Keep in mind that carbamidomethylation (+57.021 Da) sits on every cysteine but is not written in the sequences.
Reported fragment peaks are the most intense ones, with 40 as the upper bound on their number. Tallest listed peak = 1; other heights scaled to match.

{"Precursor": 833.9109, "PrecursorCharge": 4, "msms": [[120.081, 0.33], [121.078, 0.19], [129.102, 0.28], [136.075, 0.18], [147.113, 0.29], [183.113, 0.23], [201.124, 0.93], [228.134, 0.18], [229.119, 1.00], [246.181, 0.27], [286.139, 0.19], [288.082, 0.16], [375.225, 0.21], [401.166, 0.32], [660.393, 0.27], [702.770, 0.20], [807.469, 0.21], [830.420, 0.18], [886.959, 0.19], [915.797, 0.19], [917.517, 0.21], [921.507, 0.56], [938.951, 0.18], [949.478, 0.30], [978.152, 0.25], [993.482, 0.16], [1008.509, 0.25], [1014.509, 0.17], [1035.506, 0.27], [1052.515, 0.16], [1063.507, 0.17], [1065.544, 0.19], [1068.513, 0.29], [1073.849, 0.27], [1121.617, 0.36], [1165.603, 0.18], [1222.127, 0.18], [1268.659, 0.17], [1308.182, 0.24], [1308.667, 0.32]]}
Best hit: IDGDSTETANSLLHIHNM[+15.9949]VM[+15.9949]SLNFTAIEVK
Confidence: 0.99
Calculated monoisotopic mass: 3331.6064 Da | Bond coverage: 15 of 29
Identified fragments: 229.119 b2 | 201.124 a2 | 921.507 y8 | 1121.617 y10 | 120.081 imm F | 1308.667 y23(2+)+i | 401.166 b4 | 147.113 y1 | 129.102 y1-18 | 1073.849 y29(3+) | 1035.506 y28(3+) | 660.393 y6 | 246.181 y2 | 1008.509 y17(2+) | 978.152 y26(3+) | 1308.182 y23(2+) | 807.469 y7 | 375.225 y3 | 286.139 b3 | 228.134 internal LN | 1222.127 y21(2+) | 1268.659 y11 | 288.082 internal DGD

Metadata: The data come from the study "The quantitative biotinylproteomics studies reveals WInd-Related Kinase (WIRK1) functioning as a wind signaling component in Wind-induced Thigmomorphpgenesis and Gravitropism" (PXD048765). The sample is from Arabidopsis thaliana. Mass spectrometer used: Orbitrap Fusion Lumos.